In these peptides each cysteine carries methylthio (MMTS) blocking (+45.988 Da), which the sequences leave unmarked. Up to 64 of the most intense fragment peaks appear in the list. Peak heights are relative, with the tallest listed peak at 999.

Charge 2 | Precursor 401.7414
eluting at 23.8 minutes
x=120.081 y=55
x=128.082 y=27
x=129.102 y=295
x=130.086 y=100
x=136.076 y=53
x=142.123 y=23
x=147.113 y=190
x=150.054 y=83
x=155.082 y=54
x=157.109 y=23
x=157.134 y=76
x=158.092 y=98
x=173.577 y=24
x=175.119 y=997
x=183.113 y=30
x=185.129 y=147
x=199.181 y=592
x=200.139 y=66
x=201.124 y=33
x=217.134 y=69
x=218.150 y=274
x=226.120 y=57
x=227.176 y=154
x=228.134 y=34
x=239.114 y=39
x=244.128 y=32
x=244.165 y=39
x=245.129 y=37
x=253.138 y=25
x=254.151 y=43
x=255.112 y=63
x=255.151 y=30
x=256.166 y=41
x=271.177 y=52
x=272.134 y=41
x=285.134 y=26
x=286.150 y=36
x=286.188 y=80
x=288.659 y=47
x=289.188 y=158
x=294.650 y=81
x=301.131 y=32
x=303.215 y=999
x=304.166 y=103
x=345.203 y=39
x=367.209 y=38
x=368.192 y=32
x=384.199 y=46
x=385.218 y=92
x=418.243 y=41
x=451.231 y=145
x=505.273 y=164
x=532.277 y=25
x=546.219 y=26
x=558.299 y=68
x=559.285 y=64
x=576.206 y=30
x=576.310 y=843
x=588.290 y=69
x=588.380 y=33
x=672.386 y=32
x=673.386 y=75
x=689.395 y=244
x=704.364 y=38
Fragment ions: y1 +R at 175.119, y2 +K at 303.215, y3 +D at 418.243, y4 +S at 505.273, y4 2+ at 253.138, y5 +A at 576.310, y5 2+ at 288.659, y6 +L at 689.395, y6 2+ at 345.203, b2 +LL at 227.176, y1-H2O at 157.109, y1-NH3 at 158.092, y2-NH3 at 286.188, y5-H2O at 558.299, y5-NH3 at 559.285, a2 at 199.181, int. LA-CO at 157.134, int. LA at 185.129, int. DK at 244.128
Peptide: LLASDKR (prob. 0.80); or ILASDKR (prob. 0.20)
Neutral mass: 801.468 Da

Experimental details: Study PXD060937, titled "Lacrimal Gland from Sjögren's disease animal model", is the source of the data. Sample organism: Mus musculus. The sample was digested using trypsin. Fragmentation by HCD; spectra measured on Orbitrap Fusion ETD.